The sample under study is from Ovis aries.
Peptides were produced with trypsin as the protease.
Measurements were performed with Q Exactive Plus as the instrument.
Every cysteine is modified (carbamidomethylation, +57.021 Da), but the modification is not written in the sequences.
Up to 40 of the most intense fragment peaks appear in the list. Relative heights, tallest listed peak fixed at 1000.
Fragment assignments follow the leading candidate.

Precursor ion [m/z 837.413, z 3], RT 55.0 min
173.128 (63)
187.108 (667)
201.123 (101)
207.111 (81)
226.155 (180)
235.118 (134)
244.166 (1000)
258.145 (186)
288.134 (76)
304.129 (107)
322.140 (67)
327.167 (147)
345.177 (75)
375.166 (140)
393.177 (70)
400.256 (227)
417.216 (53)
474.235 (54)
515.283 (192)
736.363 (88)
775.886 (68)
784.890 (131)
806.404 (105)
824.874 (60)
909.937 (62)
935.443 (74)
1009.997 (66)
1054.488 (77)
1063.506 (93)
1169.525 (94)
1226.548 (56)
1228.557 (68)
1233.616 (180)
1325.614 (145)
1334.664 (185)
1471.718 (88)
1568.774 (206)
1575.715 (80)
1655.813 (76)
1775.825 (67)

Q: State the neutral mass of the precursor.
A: Take the m/z, subtract 1.00728, multiply what remains by 3, and you get 2509.217 Da.

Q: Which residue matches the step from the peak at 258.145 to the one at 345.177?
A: The distance between the peaks is 87.032, which fits the residue mass of serine (S), 87.032.

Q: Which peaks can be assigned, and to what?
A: 244.166: y2 +PK | 400.256: y4 +GV | 515.283: y5 +N[Deamidated] | 806.404: y7 +YQ | 935.443: y8 +E | 1063.506: y9 +Q | 1233.616: y11 +GI | 1471.718: y13 +HT | 736.363: y13²⁺ | 1568.774: y14 +P | 784.890: y14²⁺ | 1655.813: y15 +S | 909.937: y16²⁺ +Y | 1009.997: y18²⁺ +SI | 187.108: b2 +SV | 258.145: b3 +A | 345.177: b4 +S | 226.155: y2-H2O | 775.886: y14-H2O²⁺ | 327.167: b4-H2O | 474.235: b5-H2O | 173.128: SI-CO internal | 201.123: SI internal | 235.118: PH internal | 304.129: SFS-H2O internal | 322.140: SFS internal | 393.177: ASFS internal

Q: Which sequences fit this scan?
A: SVASFSIYSPHTGIQEYQN[Deamidated]GVPK
Assignment confidence: firm, 99%
Next best: none found

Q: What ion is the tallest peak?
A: m/z 244.166 is labelled y2, which refers to the last 2 residues (PK), charge 1+.

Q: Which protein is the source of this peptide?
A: Carboxypeptidase Q (CPQ, A0AC11ASC3), residues 232 to 254; number of other genes with the same peptide: 1.

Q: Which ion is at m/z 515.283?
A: The ion at m/z 515.283 is y5, corresponding to the last 5 residues (NGVPK), charge 1+.

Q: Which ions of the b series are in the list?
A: b2, b3 and b4.